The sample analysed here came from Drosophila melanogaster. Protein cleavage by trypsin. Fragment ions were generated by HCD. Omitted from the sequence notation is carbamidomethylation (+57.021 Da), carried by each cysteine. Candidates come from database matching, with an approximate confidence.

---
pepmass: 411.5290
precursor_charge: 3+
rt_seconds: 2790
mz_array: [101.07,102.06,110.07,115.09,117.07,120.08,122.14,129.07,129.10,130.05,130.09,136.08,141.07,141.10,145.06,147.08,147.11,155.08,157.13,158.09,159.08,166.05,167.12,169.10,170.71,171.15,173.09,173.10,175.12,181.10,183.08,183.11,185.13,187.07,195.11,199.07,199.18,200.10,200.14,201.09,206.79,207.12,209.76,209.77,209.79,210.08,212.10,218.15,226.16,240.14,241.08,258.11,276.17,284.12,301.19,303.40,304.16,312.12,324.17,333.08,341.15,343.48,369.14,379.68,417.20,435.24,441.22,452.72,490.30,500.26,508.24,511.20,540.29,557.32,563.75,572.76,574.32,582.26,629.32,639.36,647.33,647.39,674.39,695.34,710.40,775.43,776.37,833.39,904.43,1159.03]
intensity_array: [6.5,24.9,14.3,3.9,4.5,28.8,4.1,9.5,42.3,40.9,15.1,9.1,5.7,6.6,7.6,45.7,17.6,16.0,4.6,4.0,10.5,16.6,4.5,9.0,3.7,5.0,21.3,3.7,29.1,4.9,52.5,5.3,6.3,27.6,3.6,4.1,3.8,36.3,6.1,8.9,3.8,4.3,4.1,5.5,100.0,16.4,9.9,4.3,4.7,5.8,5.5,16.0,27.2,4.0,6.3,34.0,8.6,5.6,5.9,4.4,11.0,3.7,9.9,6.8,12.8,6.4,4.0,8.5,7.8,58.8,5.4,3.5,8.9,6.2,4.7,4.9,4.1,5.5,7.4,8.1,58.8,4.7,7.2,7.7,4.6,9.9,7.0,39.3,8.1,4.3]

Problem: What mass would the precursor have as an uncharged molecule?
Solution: First m/z − 1.00728, then × 3: 1231.565 Da.

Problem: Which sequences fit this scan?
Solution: AQEAGEFSHTR (99%)

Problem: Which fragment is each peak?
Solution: 101.07 [imm(Q)]; 102.06 [imm(E)]; 110.07 [imm(H)]; 120.08 [imm(F)]; 158.09 [y1-NH3]; 175.12 [y1]; 183.08 [b2-NH3]; 200.10 [b2]; 207.12 [y3++]; 258.11 [EAG internal]; 276.17 [y2]; 312.12 [b3-NH3]; 324.17 [y5++]; 379.68 [y6-H2O++]; 417.20 [y7++]; 452.72 [y8++]; 500.26 [y4]; 508.24 [y9-H2O++]; 572.76 [y10-NH3++]; 629.32 [y5-H2O]; 647.33 [y5]; 776.37 [y6]; 833.39 [y7]; 904.43 [y8]

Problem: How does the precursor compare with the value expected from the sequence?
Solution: m/z (calc) = 411.5267; error = +5.7 ppm.

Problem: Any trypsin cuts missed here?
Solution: None present.

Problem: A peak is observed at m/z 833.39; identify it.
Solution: The signal at m/z 833.39 corresponds to y7, namely the last 7 residues (GEFSHTR), charge 1+.

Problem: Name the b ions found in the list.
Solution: b2.